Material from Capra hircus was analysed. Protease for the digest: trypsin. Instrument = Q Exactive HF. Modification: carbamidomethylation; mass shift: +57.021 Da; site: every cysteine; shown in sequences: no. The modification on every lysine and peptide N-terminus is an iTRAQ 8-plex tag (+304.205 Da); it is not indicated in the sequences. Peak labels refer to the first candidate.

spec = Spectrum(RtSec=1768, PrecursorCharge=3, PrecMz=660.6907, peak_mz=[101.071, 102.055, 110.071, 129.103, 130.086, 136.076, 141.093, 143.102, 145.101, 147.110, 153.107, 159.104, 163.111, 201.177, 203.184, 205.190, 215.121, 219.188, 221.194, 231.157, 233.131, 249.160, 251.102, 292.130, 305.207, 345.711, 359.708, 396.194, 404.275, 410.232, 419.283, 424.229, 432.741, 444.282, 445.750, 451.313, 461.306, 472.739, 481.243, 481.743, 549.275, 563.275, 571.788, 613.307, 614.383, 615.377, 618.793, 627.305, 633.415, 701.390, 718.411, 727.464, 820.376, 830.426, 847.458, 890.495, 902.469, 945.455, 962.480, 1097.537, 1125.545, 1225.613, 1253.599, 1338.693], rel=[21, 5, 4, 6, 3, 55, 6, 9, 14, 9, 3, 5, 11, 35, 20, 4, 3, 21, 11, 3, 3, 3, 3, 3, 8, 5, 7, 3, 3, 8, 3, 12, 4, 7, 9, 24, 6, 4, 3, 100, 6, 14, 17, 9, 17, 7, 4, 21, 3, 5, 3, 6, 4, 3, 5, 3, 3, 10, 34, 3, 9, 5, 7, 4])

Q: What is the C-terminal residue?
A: It is lysine (K).

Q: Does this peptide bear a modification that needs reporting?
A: The answer is no.

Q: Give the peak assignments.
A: 451.313 [y1], 614.383 [y2], 727.464 [y3], 461.306 [b1], 231.157 [b1^2], 718.411 [b3], 359.708 [b3^2], 847.458 [b4], 424.229 [b4^2], 962.480 [b5], 481.743 [b5^2], 1125.545 [b6], 563.275 [b6^2], 1253.599 [b7], 627.305 [b7^2], 701.390 [b3-17], 830.426 [b4-17], 945.455 [b5-17], 472.739 [b5-18^2], 618.793 [b7-17^2], 292.130 [internal YQ], 101.071 [imm Q], 102.055 [imm E], 136.076 [imm Y]

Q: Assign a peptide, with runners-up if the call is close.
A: RQEEDYQLYK
Probability: 99%
Lower-ranked matches: nothing close

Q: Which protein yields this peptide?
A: Cystatin LXN-type domain-containing protein (A0A8C2N9J6), residues 188 to 197 (not unique: other genes encoding it, 1).

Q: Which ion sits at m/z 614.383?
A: mz=614.383; ion=y2; description=the last 2 residues (YK), charge 1+